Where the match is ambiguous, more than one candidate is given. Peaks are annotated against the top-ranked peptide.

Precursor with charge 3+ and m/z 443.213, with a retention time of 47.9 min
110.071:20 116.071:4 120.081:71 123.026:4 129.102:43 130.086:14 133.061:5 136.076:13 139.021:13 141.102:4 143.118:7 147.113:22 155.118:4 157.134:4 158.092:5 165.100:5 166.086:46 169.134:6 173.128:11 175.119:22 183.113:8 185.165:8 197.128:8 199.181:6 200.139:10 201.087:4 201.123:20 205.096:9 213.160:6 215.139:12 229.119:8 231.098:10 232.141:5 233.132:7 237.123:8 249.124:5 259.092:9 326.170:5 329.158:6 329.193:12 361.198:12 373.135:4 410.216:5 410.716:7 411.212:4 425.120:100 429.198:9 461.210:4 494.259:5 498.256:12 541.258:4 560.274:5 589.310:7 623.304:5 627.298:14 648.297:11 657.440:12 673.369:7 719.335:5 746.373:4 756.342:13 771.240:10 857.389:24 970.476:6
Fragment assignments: y1 +R (175.119), y2 +W (361.198), y3 +H (498.256), y4 +E (627.298), y5 +E (756.342), y6 +T (857.389), y6^2 (429.198), y7 +L (970.476), b2 +VE (229.119), y1-17 (158.092), y8-18^2 (541.258), a2 (201.123), immonium H (110.071)
Call: VEELTEEHWR (prob. 99%)
Elemental formula: C58H86N16O20
Calculated mass: 1326.6204 Da
Explained intensity: 22%
Cleavages seen: 8 of 9
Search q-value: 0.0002
Observed mass: 1326.617 Da
Order not shown by the fragments: V1-E2

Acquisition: Proteins were cut into peptides with trypsin. Instrument: Orbitrap Exploris 480 (fragmentation by HCD).